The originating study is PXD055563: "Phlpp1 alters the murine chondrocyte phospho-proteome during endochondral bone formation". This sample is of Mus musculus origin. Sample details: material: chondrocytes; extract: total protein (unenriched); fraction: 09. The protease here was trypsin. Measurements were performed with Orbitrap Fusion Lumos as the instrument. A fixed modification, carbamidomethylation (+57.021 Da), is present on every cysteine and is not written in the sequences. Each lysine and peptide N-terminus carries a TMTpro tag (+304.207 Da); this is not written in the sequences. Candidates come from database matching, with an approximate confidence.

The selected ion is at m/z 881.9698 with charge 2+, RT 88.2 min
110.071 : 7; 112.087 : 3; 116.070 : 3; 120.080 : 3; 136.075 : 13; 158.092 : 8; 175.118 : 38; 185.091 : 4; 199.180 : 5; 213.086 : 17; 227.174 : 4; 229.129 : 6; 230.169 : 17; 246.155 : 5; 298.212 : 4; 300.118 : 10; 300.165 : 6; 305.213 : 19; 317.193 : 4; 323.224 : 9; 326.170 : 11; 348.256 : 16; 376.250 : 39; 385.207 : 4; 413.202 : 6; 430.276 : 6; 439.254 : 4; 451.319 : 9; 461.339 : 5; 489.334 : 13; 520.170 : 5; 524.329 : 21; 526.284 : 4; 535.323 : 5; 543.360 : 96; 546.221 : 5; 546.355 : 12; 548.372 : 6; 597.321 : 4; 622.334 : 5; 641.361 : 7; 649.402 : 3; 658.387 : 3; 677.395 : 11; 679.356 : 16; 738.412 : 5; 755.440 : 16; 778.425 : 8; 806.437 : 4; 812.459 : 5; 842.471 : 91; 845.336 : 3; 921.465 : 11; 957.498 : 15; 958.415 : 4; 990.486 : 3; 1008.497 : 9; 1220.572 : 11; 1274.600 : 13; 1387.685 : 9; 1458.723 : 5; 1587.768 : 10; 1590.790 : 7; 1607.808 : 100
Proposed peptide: AIGMEDSPDLLAAR
Certainty: 99%
Error: -0.3 ppm | Observed mass: 1761.925 Da | Specificity: one end was not made by the enzyme
Fragment ions:
imm. R-NH3	112.09
y1-NH3	158.09
y1	175.12
SP internal	185.09
LL-CO internal	199.18
PD internal	213.09
LL internal	227.17
y2-NH3	229.13
y2	246.16
LLA internal	298.21
DSP internal	300.12
y3-NH3	300.17
tag ion	305.21
y3	317.19
PDL internal	326.17
a1	348.26
b1	376.25
SPDL internal	413.20
y4	430.28
PDLL internal	439.25
a2	461.34
b2	489.33
y5	543.36
b3	546.36
y6-NH3	641.36
a4	649.40
y6	658.39
b4	677.40
y7-NH3	738.41
y7	755.44
b5	806.44
y8	842.47
b6	921.47
y9	957.50
b7-H2O	990.49
b7	1008.50
b9	1220.57
y12	1274.60
y13	1387.69